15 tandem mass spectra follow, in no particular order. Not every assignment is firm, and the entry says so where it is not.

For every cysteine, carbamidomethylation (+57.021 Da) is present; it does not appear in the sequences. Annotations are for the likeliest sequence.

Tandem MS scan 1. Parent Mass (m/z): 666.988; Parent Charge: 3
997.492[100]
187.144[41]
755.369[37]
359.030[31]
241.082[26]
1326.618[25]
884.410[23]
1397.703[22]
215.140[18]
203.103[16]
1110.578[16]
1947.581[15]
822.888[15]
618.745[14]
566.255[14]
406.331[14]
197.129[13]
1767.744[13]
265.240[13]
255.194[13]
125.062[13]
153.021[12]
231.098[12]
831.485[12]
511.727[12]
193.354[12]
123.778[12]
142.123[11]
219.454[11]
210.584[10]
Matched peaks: a2 at 187.14 | b2-18 at 197.13 | internal-TE-28 at 203.10 | b2 at 215.14 | internal-TE at 231.10 | y7 at 755.37 | y8 at 884.41 | y9 at 997.49 | y10 at 1110.58 | y13 at 1397.70
Best match: LTEEEADTILEGHEDVAK - 90%

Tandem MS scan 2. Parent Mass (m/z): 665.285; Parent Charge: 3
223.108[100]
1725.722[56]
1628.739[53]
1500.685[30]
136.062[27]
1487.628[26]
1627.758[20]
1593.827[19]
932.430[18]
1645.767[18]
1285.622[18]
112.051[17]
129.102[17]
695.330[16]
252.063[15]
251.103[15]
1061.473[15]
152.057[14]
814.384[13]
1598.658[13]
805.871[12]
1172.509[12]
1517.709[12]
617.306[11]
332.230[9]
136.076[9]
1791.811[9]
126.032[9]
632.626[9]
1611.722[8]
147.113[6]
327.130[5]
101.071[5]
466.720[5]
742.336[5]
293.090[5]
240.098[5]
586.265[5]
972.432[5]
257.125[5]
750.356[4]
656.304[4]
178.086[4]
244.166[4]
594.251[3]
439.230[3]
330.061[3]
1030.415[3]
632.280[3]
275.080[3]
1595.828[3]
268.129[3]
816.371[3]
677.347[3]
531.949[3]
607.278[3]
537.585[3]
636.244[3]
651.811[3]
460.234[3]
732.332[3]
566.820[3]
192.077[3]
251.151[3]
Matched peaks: imm Q at 101.07 | y1-18 at 129.10 | imm Y at 136.08 | y1 at 147.11 | a2 at 223.11 | b2 at 251.10 | internal-QQ at 257.13 | y3 at 332.23 | y9-98^2 at 466.72 | b5 at 594.25 | prec-98^3 at 632.63 | y12-98^2 at 651.81 | y6 at 677.35 | y13-98^2 at 695.33 | y9-98 at 932.43 | y9 at 1030.42 | y10-98 at 1061.47 | y13 at 1487.63 | y14-98 at 1517.71 | y14-17 at 1598.66 | y15-98 at 1645.77 | y15-18 at 1725.72
Best match: SYQQSLQEGS[Phospho]ETEDGKK - 95%

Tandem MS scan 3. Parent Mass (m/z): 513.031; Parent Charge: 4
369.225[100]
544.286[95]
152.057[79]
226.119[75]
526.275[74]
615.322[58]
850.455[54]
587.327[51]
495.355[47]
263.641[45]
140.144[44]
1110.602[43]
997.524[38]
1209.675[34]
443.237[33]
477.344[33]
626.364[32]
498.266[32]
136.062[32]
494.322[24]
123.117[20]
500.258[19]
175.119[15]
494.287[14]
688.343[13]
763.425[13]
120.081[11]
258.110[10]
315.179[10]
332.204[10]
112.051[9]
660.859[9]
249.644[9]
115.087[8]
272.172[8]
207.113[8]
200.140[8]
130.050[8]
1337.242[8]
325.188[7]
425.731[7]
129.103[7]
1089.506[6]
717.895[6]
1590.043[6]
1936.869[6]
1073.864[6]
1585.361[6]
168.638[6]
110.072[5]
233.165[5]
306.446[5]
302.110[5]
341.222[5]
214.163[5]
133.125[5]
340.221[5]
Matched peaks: imm H at 110.07 | imm F at 120.08 | y1 at 175.12 | internal-PQ at 226.12 | b5-18^2 at 263.64 | y2 at 272.17 | b3 at 315.18 | internal-PQV at 325.19 | internal-QVL at 341.22 | y3 at 369.23 | y7^2 at 425.73 | b4 at 443.24 | y4 at 498.27 | b5-18 at 526.28 | b5 at 544.29 | a6 at 587.33 | b6 at 615.32 | y5 at 626.36 | y11-17^2 at 660.86 | y12^2 at 717.90 | y6 at 763.43 | y7 at 850.46 | y8 at 997.52 | y9 at 1110.60 | y10 at 1209.68
Best match: RASQTAPQVLFSHKEPPR - 99%

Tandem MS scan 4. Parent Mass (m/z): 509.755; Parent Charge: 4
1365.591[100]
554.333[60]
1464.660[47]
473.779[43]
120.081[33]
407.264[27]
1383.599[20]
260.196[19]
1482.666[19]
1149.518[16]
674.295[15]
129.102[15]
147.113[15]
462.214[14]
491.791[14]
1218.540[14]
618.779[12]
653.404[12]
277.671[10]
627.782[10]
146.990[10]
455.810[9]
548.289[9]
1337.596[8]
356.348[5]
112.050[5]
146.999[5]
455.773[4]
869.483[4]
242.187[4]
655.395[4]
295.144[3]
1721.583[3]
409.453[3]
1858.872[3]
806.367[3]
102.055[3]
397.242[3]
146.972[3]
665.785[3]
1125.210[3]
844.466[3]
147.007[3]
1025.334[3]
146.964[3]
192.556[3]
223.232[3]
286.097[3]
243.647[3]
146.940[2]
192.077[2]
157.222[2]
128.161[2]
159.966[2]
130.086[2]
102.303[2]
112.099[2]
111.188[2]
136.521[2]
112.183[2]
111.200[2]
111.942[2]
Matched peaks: a1 at 102.06 | imm F at 120.08 | y1-18 at 129.10 | y1-17 at 130.09 | y1 at 147.11 | y2-18 at 242.19 | y2 at 260.20 | y4^2 at 277.67 | internal-FF at 295.14 | y3 at 407.26 | b8-18^2 at 462.21 | y9^2 at 548.29 | y4 at 554.33 | b11-18^2 at 618.78 | b11^2 at 627.78 | y5 at 653.40 | b14-18^2 at 806.37 | y7 at 869.48 | b10-18 at 1149.52 | b12-18 at 1365.59 | b12 at 1383.60 | b13-18 at 1464.66 | b13 at 1482.67
Best match: ESSKDKEHPESEVFFLK - 99%

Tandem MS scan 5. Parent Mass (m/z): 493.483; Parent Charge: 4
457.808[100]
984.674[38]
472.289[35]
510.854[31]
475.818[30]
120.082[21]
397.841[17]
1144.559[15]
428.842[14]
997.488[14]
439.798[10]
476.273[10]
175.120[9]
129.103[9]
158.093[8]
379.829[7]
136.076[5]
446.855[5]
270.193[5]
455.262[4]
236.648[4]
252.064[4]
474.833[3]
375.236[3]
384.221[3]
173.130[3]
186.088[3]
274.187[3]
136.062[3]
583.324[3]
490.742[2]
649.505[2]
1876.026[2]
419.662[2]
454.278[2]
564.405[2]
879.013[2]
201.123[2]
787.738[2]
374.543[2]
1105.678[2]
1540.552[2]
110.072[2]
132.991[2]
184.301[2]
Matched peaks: imm H at 110.07 | imm F at 120.08 | imm Y at 136.08 | y1-17 at 158.09 | y1 at 175.12 | y4^2 at 236.65 | b2 at 270.19 | y2 at 274.19 | y3 at 375.24 | b6-98^2 at 384.22 | y4-18 at 454.28 | y4-17 at 455.26 | y4 at 472.29 | b4-98 at 476.27 | y5-17 at 583.32 | b8-98 at 997.49 | b9-98 at 1144.56
Best match: RLS[Phospho]HKYDDFEQPTVR - 99%

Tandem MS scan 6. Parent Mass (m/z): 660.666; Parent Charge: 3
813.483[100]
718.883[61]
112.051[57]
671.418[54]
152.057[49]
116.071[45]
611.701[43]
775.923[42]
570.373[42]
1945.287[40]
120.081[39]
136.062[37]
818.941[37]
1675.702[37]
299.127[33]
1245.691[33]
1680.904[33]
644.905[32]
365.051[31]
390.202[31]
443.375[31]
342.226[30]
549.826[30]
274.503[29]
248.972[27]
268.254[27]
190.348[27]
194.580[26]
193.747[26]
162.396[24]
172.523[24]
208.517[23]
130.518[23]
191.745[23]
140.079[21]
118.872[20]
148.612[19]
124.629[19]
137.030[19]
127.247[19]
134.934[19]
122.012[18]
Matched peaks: imm F at 120.08 | y5 at 570.37 | y6 at 671.42 | y12^2 at 718.88 | y14^2 at 818.94
Best match: DNGGSLNFDEFLTGLRPK - 60%

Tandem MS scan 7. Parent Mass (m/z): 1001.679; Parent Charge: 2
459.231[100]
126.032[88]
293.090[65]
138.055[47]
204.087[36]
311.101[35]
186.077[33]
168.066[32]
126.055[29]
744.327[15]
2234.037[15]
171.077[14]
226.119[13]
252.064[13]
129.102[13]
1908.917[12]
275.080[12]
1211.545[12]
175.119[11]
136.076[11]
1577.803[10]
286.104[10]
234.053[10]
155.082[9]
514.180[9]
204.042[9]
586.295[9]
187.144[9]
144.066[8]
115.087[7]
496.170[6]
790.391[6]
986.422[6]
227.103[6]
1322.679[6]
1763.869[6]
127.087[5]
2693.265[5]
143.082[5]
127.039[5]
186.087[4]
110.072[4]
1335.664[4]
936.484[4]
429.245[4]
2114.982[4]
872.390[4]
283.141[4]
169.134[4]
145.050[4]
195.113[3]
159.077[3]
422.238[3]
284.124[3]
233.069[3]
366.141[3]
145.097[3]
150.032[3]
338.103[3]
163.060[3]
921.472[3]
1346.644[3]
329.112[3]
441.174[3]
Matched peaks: -
Best match: unidentified

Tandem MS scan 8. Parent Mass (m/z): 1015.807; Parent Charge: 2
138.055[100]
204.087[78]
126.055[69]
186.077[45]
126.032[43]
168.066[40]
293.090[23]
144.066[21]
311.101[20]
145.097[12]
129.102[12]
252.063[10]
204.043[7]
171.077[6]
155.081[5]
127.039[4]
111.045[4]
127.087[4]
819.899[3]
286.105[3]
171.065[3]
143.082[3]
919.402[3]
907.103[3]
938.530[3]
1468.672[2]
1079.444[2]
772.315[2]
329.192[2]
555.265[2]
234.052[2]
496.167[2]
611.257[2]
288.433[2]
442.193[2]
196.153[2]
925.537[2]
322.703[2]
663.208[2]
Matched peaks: -
Best match: not identified

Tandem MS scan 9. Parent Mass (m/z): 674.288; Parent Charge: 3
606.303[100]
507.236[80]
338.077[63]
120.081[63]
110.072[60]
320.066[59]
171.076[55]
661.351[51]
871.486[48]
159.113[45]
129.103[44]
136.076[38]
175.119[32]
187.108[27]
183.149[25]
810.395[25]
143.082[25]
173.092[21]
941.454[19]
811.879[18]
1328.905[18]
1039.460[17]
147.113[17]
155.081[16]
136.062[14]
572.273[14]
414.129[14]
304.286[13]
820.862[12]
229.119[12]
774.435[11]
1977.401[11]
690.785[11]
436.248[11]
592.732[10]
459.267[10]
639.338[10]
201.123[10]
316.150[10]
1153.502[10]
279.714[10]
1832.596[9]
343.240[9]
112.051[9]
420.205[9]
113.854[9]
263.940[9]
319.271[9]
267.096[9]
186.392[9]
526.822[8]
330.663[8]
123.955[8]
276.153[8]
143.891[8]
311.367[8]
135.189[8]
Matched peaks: imm H at 110.07 | imm F at 120.08 | imm Y at 136.08 | y1 at 175.12 | b3^2 at 229.12 | y3 at 420.21 | y4 at 507.24 | y5 at 606.30 | b5-98 at 639.34 | y7 at 810.40 | y15-98^2 at 811.88 | y10 at 1039.46 | y11 at 1153.50
Best match: YHRLS[Phospho]MNGGDGFVSMNR - 99%

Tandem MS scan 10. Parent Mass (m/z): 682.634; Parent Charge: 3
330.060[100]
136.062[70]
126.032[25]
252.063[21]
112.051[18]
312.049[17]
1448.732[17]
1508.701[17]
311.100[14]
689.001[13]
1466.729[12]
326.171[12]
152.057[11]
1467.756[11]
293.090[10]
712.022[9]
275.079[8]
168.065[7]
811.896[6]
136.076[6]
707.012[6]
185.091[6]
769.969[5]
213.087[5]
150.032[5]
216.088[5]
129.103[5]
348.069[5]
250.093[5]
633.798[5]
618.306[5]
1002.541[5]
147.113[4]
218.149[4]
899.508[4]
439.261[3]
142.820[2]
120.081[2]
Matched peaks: -
Best match: unknown

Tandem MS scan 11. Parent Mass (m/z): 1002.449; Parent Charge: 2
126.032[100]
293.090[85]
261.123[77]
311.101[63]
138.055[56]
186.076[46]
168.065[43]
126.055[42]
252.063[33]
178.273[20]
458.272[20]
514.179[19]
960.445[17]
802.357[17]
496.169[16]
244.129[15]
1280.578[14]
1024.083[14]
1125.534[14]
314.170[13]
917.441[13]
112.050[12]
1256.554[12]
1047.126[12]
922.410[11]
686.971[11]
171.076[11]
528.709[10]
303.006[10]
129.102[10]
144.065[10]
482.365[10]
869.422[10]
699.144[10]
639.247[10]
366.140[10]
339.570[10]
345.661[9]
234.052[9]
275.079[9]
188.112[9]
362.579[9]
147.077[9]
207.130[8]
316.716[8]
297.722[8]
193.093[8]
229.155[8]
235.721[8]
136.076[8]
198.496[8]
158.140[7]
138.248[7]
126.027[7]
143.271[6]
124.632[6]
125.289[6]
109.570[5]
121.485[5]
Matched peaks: -
Best match: no confident match

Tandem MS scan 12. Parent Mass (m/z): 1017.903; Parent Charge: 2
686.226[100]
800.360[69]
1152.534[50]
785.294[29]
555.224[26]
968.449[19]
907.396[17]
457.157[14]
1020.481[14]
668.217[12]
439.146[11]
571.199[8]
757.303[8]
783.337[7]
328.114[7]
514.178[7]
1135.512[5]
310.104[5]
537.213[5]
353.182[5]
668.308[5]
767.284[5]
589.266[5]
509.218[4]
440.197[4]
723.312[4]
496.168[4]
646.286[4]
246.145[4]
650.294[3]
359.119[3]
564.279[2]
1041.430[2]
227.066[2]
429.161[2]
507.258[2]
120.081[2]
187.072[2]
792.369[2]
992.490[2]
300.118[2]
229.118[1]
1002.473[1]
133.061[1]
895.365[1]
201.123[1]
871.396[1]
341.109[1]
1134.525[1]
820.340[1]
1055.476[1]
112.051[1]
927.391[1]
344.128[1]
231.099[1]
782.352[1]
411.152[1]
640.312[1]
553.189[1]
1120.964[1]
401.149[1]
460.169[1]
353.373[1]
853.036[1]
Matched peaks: -
Best match: unidentified

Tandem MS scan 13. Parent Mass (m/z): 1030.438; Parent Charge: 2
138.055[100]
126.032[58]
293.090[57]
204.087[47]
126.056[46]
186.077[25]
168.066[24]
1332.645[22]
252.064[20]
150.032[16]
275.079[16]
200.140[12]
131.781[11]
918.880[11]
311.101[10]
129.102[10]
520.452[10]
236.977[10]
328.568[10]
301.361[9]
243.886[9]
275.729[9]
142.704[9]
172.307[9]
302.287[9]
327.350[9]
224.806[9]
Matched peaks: -
Best match: no reliable match

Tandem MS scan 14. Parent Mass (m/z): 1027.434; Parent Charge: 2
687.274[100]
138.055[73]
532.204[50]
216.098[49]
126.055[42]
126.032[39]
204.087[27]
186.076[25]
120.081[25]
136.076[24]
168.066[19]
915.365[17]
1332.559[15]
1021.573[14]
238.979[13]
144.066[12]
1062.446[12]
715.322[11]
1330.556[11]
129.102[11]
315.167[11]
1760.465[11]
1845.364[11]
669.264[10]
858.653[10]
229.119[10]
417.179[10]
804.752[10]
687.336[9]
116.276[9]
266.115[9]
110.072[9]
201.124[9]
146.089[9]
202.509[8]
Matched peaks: imm H at 110.07 | imm F at 120.08 | b2 at 216.10 | b3 at 315.17 | internal-PGFD at 417.18 | internal-PGFDD at 532.20 | y6-18 at 669.26 | y6 at 687.27 | y8 at 915.37 | y9 at 1062.45
Best match: SQVEEFASNFPMPGFDDH - 90%

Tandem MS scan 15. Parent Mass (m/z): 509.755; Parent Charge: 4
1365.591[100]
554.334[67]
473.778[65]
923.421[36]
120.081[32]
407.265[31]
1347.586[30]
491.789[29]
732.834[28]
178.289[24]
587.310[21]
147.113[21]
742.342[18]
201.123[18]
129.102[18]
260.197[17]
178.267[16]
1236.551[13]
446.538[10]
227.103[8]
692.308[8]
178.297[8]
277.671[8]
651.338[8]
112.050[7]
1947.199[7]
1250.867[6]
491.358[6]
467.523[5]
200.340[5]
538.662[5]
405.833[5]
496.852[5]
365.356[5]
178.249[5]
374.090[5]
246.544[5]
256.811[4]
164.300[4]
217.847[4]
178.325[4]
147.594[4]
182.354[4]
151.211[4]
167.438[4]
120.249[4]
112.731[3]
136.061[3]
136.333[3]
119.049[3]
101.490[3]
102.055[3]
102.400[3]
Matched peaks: a1 at 102.06 | imm F at 120.08 | y1-18 at 129.10 | y1 at 147.11 | internal-PE at 227.10 | y2 at 260.20 | y4^2 at 277.67 | y3 at 407.27 | y4 at 554.33 | b12^2 at 692.31 | b13-18^2 at 732.83 | b8-18 at 923.42 | b11-18 at 1236.55 | b12-18 at 1365.59
Best match: ESSKDKEHPESEVFFLK - 90%

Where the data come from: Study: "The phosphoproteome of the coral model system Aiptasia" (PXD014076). Species: Exaiptasia diaphana. Urea lysis, FASP trypsin/Lys-C digestion, high pH reversed-phase fractionation, TiO2 phosphopeptide enrichment, nanoLC on C18 with Q Exactive HF (DDA) or Orbitrap Fusion Lumos (DIA). Protease for the digest: trypsin. Where isotope peaks gave a fragment's charge, it was converted to its singly charged m/z.